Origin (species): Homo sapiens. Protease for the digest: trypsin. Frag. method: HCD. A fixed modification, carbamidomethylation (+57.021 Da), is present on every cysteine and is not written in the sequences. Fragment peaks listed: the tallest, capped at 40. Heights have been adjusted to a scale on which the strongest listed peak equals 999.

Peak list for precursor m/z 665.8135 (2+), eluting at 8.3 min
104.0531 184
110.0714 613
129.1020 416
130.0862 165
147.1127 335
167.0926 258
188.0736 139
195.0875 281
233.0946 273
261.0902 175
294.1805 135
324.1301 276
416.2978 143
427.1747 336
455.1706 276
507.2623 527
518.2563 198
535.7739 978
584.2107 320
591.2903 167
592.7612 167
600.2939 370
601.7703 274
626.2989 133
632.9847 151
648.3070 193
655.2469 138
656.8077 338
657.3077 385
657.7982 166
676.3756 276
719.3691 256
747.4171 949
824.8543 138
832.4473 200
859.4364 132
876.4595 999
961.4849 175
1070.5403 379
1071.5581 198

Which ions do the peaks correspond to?
147.1127 is y1 +K, 416.2978 is y3 +RL, 676.3756 is y5 +ME, 747.4171 is y6 +A, 876.4595 is y7 +E, 507.2623 is y8++ +H, 1070.5403 is y9 +G, 535.7739 is y9++, 600.2939 is y10++ +E, 261.0902 is b2 +ME, 455.1706 is b4 +GH, 584.2107 is b5 +E, 655.2469 is b6 +A, 592.7612 is b10++, 129.1020 is y1-H2O, 130.0862 is y1-NH3, 859.4364 is y7-NH3, 591.2903 is y10-H2O++, 233.0946 is a2, 427.1747 is a4, 656.8077 is prec-H2O++, 657.3077 is prec-NH3++, 167.0926 is internal-GH-CO, 195.0875 is internal-GH, 324.1301 is internal-EGH, 104.0531 is imm M, 110.0714 is imm H

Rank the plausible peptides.
MEGHEAMERLK (prob. 99%)

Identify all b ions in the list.
b2, b4, b5, b6 and b10.

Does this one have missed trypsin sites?
1 in total, after R9.

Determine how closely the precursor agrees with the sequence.
Calculation gives m/z 665.8157, hence an error of -3.4 ppm.